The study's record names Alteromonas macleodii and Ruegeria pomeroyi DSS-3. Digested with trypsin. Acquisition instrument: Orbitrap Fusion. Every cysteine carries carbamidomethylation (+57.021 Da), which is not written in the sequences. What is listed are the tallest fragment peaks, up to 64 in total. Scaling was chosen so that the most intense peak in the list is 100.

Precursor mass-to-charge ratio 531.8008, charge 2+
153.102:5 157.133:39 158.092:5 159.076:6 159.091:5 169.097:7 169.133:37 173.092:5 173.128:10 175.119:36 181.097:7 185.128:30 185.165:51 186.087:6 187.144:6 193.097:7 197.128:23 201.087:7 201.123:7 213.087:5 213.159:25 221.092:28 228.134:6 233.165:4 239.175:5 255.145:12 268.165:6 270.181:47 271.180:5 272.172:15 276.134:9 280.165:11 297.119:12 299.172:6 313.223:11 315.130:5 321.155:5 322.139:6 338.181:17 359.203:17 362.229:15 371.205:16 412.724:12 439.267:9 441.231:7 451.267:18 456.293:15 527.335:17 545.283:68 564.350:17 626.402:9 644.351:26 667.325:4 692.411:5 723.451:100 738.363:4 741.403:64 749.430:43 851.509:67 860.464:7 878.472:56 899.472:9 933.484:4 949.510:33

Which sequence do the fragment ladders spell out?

The 2+ precursor ion, m/z 531.8008, has neutral mass 1061.587 Da.

Start at 19.018 (water plus a proton) and follow the y series from the C-terminus:
y1 175.119: +156.101 = R
y2 338.181: +163.062 = Y
y3 451.267: +113.086 = L/I
y4 564.350: +113.083 = L/I
y5 692.411: +128.061 = Q
y6 749.430: +57.019 = G
y7 878.472: +129.042 = E
y8 949.510: +71.038 = A
Taking the last y ion from MH+ leaves 113.08 = L/I

So the match is LAEGQLLYR, and its mass works out to 1061.587 Da. The ladders do not distinguish L from I.

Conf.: 99%
Annotated peaks: y7 at 878.47, y6 at 749.43, a2 at 157.13, y1 at 175.12, y8 at 949.51, b2 at 185.13, y3 at 451.27, y4 at 564.35, y2 at 338.18, internal EGQ-H2O at 297.12, y7-H2O at 860.46, internal GQL at 299.17, y5 at 692.41, y2-NH3 at 321.16, y1-NH3 at 158.09, internal EGQ at 315.13
Likely co-fragmented peptide: YGTPVWSPR, charge 2, m/z 531.77; its peaks: b2 at 221.09, y2 at 272.17, b3 at 322.14, y3 at 359.20, y4 at 545.28, y5 at 644.35, y6 at 741.40, y8 at 899.47